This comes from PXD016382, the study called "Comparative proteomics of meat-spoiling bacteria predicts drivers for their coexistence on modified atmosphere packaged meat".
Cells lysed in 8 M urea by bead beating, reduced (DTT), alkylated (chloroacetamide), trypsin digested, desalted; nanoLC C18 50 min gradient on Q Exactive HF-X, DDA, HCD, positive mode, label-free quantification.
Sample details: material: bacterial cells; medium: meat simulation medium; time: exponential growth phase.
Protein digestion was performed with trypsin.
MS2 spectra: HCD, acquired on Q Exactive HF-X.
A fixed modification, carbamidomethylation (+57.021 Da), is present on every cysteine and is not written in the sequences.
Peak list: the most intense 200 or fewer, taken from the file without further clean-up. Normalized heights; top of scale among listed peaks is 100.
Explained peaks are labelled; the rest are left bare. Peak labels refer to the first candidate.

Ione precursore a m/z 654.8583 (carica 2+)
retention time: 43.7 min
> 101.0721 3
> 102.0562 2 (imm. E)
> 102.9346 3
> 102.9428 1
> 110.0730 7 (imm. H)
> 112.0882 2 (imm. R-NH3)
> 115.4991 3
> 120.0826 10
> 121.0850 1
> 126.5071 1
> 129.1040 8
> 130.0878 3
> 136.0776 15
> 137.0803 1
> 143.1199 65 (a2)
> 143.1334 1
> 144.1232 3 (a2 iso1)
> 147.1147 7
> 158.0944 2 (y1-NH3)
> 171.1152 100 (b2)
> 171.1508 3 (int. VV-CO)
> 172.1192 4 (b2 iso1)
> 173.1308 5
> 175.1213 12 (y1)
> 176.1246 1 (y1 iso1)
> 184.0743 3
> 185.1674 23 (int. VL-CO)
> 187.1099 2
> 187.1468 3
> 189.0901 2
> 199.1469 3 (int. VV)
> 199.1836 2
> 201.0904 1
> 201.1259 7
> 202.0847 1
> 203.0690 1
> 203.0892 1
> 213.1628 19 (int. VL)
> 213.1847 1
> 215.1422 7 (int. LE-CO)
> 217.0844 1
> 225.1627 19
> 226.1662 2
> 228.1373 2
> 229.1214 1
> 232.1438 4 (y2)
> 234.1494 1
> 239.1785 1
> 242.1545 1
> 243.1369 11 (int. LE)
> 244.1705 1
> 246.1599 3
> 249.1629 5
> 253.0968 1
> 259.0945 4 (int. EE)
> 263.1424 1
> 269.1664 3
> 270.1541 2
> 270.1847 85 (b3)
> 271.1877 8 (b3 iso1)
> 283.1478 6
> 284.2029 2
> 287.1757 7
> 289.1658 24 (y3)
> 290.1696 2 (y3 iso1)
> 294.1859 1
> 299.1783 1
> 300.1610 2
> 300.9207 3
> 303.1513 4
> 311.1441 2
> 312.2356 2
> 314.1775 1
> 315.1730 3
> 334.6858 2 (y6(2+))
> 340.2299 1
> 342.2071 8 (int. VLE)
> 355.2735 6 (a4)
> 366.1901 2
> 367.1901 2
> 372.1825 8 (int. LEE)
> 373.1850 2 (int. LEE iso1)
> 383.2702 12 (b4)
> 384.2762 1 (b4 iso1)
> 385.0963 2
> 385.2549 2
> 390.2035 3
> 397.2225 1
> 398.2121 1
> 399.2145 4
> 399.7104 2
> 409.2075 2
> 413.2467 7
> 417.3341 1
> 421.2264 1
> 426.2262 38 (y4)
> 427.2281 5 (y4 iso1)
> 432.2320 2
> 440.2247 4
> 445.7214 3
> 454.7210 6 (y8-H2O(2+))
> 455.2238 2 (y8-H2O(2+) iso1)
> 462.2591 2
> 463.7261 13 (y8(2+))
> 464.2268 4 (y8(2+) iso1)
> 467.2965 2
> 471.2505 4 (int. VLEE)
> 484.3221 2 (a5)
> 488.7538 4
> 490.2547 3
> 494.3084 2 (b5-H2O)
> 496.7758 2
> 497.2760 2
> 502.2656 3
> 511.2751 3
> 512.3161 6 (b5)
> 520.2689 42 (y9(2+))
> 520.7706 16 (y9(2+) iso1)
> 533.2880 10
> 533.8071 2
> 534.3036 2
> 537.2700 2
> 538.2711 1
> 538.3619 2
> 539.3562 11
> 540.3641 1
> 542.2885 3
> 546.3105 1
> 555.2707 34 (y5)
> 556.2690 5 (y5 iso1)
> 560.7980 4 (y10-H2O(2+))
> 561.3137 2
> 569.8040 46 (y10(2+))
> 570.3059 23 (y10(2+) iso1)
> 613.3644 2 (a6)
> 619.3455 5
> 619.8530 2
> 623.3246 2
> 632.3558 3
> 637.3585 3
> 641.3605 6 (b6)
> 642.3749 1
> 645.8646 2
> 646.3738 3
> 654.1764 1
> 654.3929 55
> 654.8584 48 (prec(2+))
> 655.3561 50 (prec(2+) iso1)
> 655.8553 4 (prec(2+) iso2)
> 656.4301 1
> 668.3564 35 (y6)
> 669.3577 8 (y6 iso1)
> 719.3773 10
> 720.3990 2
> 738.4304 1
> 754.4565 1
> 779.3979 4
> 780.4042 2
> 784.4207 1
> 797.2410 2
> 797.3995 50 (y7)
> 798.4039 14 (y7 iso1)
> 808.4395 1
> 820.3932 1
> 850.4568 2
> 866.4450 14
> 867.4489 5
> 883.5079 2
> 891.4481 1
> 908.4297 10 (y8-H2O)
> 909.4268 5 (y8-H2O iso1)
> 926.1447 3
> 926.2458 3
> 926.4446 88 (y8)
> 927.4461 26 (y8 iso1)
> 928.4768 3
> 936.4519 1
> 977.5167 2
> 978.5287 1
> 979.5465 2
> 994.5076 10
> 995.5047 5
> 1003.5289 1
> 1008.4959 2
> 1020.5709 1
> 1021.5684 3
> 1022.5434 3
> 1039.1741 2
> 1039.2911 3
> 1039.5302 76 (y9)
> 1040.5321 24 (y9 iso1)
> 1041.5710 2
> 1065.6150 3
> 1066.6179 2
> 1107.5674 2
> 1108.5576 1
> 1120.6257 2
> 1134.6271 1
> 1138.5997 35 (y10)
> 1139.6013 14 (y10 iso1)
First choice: AVVLEELEHGGR
Estimated probability: 0.99
Close rivals: n/a
Molecular formula: C56H93N17O19
Monoisotopic mass: 1307.6834 Da
Error: +14.3 ppm
Bond coverage: 10 of 11
From protein: S-adenosylmethionine:tRNA ribosyltransferase-isomerase (queA, A0AAW9K4V4)
Residues: 118-129
Observed mass: 1307.702 Da
Order taken from the database: A1-V2
Likely also present: GSGIQFSVTGEAR (2+, m/z 654.84): b3 202.0847, y2 246.1599, b4 315.1730, y7 719.3773, y8 866.4450, y9 994.5076